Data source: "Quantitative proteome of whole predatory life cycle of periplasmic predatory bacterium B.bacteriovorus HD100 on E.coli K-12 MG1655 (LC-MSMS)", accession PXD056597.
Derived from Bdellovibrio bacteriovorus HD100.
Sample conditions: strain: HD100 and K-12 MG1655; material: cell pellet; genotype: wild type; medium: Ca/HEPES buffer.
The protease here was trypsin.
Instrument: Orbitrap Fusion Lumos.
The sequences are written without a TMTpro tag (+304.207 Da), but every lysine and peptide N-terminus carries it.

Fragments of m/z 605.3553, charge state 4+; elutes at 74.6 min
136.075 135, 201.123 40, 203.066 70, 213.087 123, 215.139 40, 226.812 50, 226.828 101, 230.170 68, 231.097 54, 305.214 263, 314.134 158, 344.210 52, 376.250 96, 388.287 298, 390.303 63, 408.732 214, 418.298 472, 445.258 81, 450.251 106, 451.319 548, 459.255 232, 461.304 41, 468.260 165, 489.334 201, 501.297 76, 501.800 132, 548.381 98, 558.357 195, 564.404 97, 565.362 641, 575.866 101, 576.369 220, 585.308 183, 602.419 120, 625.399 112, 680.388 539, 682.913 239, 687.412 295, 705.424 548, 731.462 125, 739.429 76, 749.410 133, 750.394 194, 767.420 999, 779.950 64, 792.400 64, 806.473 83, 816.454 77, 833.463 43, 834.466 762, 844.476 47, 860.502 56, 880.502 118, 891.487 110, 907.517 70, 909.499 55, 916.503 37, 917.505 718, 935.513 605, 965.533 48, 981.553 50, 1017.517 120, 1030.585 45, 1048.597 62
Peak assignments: {"136.075": "immonium Y", "305.214": "cleaved tag", "376.250": "b1", "451.319": "y1", "489.334": "b2", "501.297": "y10^3", "575.866": "y7^2", "585.308": "b8^2", "602.419": "b3", "625.399": "y8^2", "682.913": "y9^2", "731.462": "b4", "779.950": "y11^2", "844.476": "y12^2", "860.502": "b5", "965.533": "y14^2"}
Peptide: ALLEEGHDVYALVRPK
Probability: 99%
Modifications: only the fixed ones
Theoretical neutral mass: 2417.3928 Da
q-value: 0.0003
From protein: Dihydroflavonol-4-reductase (dfrA, Q6MRE5)
Position in protein: 20-35
Organism: Bdellovibrio bacteriovorus